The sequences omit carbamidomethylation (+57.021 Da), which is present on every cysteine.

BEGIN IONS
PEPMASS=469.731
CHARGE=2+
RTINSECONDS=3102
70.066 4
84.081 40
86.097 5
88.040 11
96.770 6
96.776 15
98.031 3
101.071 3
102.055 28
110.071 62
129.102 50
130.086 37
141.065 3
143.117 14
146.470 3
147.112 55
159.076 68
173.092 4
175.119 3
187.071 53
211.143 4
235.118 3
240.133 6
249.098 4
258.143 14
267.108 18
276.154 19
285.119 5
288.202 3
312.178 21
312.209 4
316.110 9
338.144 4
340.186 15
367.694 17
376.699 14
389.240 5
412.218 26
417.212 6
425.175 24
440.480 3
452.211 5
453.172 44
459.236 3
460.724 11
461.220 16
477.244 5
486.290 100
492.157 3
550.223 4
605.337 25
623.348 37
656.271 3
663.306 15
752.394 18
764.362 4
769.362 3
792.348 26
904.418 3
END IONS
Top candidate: DAEHPIEK (very strong, 99%)
Modified residues: none | Share of listed intensity explained: 90% | Bond coverage: 7 of 7 | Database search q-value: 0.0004 | Neutral mass: 937.447 Da | Residues the ladder does not order: none
Assignments:
mz,ion
70.066,imm. P
84.081,imm. K-NH3
86.097,imm. L/I
88.040,a(1)+
102.055,imm. E
110.071,imm. H
129.102,y(1)-H2O+
130.086,y(1)-NH3+
147.112,y(1)+
159.076,a(2)+
187.071,b(2)+
211.143,int PI
235.118,int HP
249.098,int EH-H2O
258.143,y(2)-H2O+
267.108,int EH
276.154,y(2)+
312.178,y(5)++
316.110,b(3)+
338.144,int AEH
340.186,int PIE
367.694,y(6)-H2O++
376.699,y(6)++
389.240,y(3)+
412.218,y(7)++
425.175,a(4)+
453.172,b(4)+
460.724,p-H2O++
461.220,p-NH3++
477.244,int EHPI
486.290,y(4)+
550.223,b(5)+
605.337,y(5)-H2O+
623.348,y(5)+
663.306,b(6)+
752.394,y(6)+
792.348,b(7)+

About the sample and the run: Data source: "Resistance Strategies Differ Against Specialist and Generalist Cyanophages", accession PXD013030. Recorded for this sample: organism: Synechococcus; treatment: cyanophage infection. The digest was prepared with trypsin. Fragmentation by HCD; spectra measured on Q Exactive.